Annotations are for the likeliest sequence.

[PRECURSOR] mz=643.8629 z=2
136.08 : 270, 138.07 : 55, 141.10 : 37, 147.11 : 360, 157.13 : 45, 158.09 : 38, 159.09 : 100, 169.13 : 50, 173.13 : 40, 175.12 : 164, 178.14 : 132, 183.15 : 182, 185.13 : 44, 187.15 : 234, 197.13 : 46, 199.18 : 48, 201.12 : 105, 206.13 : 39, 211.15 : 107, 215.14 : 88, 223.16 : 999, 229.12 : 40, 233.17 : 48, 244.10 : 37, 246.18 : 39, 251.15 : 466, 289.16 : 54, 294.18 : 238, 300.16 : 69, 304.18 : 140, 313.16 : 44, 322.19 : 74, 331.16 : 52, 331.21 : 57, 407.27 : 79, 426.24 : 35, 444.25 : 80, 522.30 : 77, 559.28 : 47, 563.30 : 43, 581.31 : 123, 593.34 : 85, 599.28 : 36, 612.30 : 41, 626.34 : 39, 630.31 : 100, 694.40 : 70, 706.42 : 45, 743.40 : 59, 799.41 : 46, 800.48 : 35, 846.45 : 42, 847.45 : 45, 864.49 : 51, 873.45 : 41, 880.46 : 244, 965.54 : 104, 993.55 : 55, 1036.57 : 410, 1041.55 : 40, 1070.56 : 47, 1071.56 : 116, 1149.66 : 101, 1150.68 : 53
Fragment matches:
147.11 → y1 +K
294.18 → y2 +F
407.27 → y3 +I
522.30 → y4 +D
593.34 → y5 +A
706.42 → y6 +I
864.49 → y8 +SA
965.54 → y9 +T
1036.57 → y10 +A
1149.66 → y11 +I
251.15 → b2 +HI
322.19 → b3 +A
581.31 → b6 +TSA
694.40 → b7 +I
880.46 → b9 +AD
993.55 → b10 +I
304.18 → b3-H2O
563.30 → b6-H2O
223.16 → a2
157.13 → IA-CO internal
185.13 → IA internal
201.12 → DI-CO internal
229.12 → DI internal
300.16 → IAD internal
Interpretation: HIATSAIADIFK (0.99)
Mods: none
Chemical formula: C59H95N15O17
Theoretical neutral mass: 1285.7030 Da
Matched intensity: 59%
Bonds covered: 10 of 11
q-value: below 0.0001
Observed mass: 1285.711 Da
Stretches of unproven order: S5-A6

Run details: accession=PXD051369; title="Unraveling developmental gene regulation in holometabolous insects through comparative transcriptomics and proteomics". The sample derives from Bombyx mori. Experimental condition: material: whole animal; time: egg, freshly laid (white); stage: egg. The peptides result from digestion with trypsin. Spectra from Orbitrap Exploris 480, fragmentation method HCD.